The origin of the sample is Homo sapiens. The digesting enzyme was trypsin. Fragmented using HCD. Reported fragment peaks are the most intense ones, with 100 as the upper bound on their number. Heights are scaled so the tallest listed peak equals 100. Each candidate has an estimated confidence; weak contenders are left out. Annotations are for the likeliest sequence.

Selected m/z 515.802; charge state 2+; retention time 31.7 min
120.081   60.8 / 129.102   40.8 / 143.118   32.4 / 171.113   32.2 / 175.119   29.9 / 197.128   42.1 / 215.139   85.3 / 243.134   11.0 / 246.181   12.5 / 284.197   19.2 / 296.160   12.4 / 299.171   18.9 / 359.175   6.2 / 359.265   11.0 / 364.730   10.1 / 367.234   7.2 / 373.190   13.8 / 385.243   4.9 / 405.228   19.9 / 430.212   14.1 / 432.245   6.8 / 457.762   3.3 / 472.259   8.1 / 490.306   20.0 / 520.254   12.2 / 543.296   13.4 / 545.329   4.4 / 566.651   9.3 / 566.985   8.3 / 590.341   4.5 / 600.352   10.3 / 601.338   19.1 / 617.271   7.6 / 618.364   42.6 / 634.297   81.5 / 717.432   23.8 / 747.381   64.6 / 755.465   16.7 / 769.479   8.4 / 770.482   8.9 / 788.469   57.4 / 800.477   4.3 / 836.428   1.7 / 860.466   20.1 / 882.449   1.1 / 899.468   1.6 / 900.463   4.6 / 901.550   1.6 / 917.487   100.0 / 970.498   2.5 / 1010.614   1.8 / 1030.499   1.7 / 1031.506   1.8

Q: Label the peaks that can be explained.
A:
246.181: y2
359.265: y3
490.306: y4
618.364: y5
717.432: y6
788.469: y7
901.550: y8
243.134: b2
129.102: y1-H2O
601.338: y5-NH3
296.160: b3-H2O
215.139: a2
284.197: int(IAV)
299.171: int(AVQ)
359.175: int(VQM)
373.190: int(QML)
430.212: int(AVQM)
472.259: int(VQML)

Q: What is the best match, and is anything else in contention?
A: EIAVQMLVK
Match confidence: 0.99
Other candidates: none found

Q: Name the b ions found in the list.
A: b2.

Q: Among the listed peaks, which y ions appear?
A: y2, y3, y4, y5, y6, y7 and y8.

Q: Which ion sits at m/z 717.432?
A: That's y6 at m/z 717.432, in other words the last 6 residues (VQMLVK), charge 1+.